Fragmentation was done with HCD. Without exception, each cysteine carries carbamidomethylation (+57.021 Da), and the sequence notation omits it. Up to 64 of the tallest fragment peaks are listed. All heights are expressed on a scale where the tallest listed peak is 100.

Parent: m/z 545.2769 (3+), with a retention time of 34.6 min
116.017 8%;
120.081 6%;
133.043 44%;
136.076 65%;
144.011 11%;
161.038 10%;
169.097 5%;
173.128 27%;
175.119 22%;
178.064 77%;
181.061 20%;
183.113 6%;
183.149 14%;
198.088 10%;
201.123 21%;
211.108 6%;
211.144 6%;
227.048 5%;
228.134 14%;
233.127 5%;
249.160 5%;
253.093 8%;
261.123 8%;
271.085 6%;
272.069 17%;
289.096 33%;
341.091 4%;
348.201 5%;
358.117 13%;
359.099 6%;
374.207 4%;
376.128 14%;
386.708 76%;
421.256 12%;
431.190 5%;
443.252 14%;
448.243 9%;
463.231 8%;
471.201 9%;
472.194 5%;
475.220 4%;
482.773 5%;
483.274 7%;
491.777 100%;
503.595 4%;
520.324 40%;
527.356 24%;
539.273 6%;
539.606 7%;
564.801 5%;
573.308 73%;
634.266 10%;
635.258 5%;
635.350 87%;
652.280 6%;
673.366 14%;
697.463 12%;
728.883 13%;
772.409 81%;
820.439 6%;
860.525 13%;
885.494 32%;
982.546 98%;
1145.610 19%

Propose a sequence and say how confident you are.
- CQSIYPLHDVFVR | 99%

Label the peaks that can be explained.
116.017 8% ?;
120.081 6% imm. F;
133.043 44% a1;
136.076 65% imm. Y;
144.011 11% ?;
161.038 10% ?;
169.097 5% ?;
173.128 27% int. SI-CO;
175.119 22% y1;
178.064 77% ?;
181.061 20% ?;
183.113 6% int. SI-H2O;
183.149 14% int. PL-CO;
198.088 10% ?;
201.123 21% int. SI;
211.108 6% ?;
211.144 6% int. PL;
227.048 5% ?;
228.134 14% ?;
233.127 5% int. YP-CO;
249.160 5% ?;
253.093 8% int. HD;
261.123 8% int. YP;
271.085 6% b2-H2O;
272.069 17% b2-NH3;
289.096 33% b2;
341.091 4% ?;
348.201 5% int. PLH;
358.117 13% b3-H2O;
359.099 6% b3-NH3;
374.207 4% int. IYP;
376.128 14% b3;
386.708 76% y6 2+;
421.256 12% y3;
431.190 5% ?;
443.252 14% y7 2+;
448.243 9% ?;
463.231 8% int. PLHD;
471.201 9% b4-H2O;
472.194 5% ?;
475.220 4% ?;
482.773 5% y8-H2O 2+;
483.274 7% ?;
491.777 100% y8 2+;
503.595 4% ?;
520.324 40% y4;
527.356 24% ?;
539.273 6% parent-H2O 3+;
539.606 7% parent-NH3 3+;
564.801 5% y9-NH3 2+;
573.308 73% y9 2+;
634.266 10% b5-H2O;
635.258 5% ?;
635.350 87% y5;
652.280 6% b5;
673.366 14% y11 2+;
697.463 12% ?;
728.883 13% y12-NH3 2+;
772.409 81% y6;
820.439 6% ?;
860.525 13% ?;
885.494 32% y7;
982.546 98% y8;
1145.610 19% y9

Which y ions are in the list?
y1, y3, y4, y5, y6, y7, y8, y9 and y11.

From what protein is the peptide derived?
Small ribosomal subunit protein eS1 (RPS3A, P61247), residues 201 to 213.